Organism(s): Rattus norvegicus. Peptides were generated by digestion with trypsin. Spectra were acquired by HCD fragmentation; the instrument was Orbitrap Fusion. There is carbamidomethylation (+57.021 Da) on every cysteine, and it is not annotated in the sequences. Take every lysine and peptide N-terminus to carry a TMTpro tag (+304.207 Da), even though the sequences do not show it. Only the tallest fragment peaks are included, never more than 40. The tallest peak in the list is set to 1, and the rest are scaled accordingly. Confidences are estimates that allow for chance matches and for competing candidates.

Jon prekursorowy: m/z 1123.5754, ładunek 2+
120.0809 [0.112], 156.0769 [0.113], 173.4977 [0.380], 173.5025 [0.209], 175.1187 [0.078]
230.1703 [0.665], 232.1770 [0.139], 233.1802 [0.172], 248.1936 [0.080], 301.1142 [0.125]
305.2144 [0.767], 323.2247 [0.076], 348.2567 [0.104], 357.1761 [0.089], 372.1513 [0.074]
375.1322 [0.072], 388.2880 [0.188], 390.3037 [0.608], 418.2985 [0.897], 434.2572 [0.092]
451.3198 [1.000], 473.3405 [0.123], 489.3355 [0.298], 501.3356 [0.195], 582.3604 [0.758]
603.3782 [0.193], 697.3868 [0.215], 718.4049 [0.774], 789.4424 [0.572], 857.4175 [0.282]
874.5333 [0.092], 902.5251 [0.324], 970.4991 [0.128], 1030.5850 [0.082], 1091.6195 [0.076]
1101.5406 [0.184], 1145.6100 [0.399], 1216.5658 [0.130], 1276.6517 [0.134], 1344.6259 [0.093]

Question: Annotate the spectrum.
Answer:
| m/z | ion |
|---|---|
| 451.3198 | y1+ +K |
| 582.3604 | y2+ +M |
| 697.3868 | y3+ +D |
| 857.4175 | y4+ +C |
| 970.4991 | y5+ +L |
| 1101.5406 | y6+ +M |
| 1216.5658 | y7+ +D |
| 1344.6259 | y8+ +Q |
| 418.2985 | b1+ +I |
| 489.3355 | b2+ +A |
| 603.3782 | b3+ +N |
| 718.4049 | b4+ +D |
| 789.4424 | b5+ +A |
| 902.5251 | b6+ +I |
| 1030.5850 | b7+ +Q |
| 1145.6100 | b8+ +D |
| 1276.6517 | b9+ +M |
| 390.3037 | a1+ |
| 874.5333 | a6+ |
| 301.1142 | internal-AND |
| 357.1761 | internal-IQD |
| 372.1513 | internal-ANDA |
| 375.1322 | internal-QDM |
| 305.2144 | whole tag |

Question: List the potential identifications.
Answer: IANDAIQDMLCDMK [99%]

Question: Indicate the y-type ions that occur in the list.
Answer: y1, y2, y3, y4, y5, y6, y7 and y8.

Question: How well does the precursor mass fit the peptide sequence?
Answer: Theoretical m/z = 1123.5774, thus error = -1.8 ppm.

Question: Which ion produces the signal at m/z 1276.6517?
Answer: mz=1276.6517; ion=b9+; description=the first 9 residues (IANDAIQDM), charge 1+